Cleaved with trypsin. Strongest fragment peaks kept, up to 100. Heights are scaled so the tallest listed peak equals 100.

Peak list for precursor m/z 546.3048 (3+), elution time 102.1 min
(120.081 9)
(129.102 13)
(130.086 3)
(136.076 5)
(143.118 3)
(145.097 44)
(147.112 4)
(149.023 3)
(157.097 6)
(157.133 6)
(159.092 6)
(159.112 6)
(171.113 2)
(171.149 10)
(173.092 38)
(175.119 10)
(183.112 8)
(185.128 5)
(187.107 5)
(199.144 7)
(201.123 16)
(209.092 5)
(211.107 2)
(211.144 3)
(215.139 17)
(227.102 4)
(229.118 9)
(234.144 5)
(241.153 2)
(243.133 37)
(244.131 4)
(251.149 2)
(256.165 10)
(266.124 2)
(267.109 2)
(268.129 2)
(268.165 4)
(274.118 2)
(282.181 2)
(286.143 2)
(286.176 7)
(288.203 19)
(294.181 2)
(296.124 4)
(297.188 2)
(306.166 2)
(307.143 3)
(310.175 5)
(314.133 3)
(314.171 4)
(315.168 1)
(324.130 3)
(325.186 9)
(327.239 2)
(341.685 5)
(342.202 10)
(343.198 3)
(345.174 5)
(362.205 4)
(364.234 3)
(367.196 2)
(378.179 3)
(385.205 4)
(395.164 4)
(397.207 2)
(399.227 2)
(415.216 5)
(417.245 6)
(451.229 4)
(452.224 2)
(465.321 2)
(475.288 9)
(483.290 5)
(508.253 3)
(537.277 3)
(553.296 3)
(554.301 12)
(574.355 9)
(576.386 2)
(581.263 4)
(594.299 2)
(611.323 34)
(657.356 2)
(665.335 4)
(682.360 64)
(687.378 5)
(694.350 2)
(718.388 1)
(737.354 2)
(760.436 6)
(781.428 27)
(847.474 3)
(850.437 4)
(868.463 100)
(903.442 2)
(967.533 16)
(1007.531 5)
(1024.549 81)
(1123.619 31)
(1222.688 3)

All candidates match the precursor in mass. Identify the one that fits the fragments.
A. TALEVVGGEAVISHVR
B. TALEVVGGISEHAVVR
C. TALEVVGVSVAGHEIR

The answer is TALEVVGVSVAGHEIR, option C. Number of matched b and y ions: 9 for A, 9 for B and 17 for C.

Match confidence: 0.99
Peak labels:
VG-CO internal 129.102
VA-CO internal 143.118
a2+ 145.097
VG internal 157.097
AL-CO internal 157.133
VS-CO internal 159.112
VA internal 171.113
VV-CO internal 171.149
b2+ 173.092
y1+ 175.119
AL internal 185.128
VS internal 187.107
VV internal 199.144
EV-CO internal 201.123
EV-H2O internal 211.107
LE-CO internal 215.139
EV internal 229.118
LE internal 243.133
VVG internal 256.165
AGH internal 266.124
HE internal 267.109
b3-H2O+ 268.165
b3+ 286.176
y2+ 288.203
y5++ 306.166
ALE internal 314.171
SVAG internal 315.168
GHE internal 324.130
y6++ 341.685
LEV internal 342.202
VGVS internal 343.198
EVVG internal 385.205
AGHE internal 395.164
b4-H2O+ 397.207
b4+ 415.216
y3+ 417.245
y4-NH3+ 537.277
y4+ 554.301
y5-NH3+ 594.299
y5+ 611.323
y6-NH3+ 665.335
y6+ 682.360
y7+ 781.428
y8+ 868.463
y9+ 967.533
y10-NH3+ 1007.531
y10+ 1024.549
y11+ 1123.619
y12+ 1222.688